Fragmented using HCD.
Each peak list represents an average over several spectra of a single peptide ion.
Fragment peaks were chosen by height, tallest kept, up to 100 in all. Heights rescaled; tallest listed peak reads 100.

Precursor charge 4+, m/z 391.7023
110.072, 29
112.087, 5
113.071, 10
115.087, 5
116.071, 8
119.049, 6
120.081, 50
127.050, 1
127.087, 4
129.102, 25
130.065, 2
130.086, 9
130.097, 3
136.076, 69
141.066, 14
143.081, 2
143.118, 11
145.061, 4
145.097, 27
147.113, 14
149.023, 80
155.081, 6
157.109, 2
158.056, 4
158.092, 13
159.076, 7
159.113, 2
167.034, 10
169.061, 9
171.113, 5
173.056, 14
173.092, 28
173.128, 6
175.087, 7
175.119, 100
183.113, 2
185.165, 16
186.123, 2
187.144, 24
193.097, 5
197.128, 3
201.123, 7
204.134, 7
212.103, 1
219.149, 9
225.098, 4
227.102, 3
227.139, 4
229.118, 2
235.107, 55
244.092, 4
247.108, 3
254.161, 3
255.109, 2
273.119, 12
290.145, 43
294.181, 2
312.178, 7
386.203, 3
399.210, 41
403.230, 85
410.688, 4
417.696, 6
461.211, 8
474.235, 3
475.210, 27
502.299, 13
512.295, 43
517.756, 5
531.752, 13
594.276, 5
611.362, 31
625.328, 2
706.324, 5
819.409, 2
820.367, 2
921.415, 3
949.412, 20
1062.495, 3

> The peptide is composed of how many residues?
The peptide has 14 residues.

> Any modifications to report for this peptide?
None to report.

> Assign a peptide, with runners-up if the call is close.
DGAGHRPEELVIDR [0.99]

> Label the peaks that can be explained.
110.072 -> Imm-H; 112.087 -> Imm-R-NH3; 145.061 -> a2+; 157.109 -> y1-H2O+; 158.092 -> y1-NH3+; 173.056 -> b2+; 175.119 -> y1+; 244.092 -> b3+; 273.119 -> y2-NH3+; 290.145 -> y2+; 386.203 -> y3-NH3+; 403.230 -> y3+; 410.688 -> b8++; 475.210 -> b9++; 502.299 -> y4+; 531.752 -> b10++; 594.276 -> b6+; 820.367 -> b8+; 921.415 -> a9+; 949.412 -> b9+; 1062.495 -> b10+

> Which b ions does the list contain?
b2, b3, b6, b8, b9 and b10.

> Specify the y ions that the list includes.
y1, y2, y3 and y4.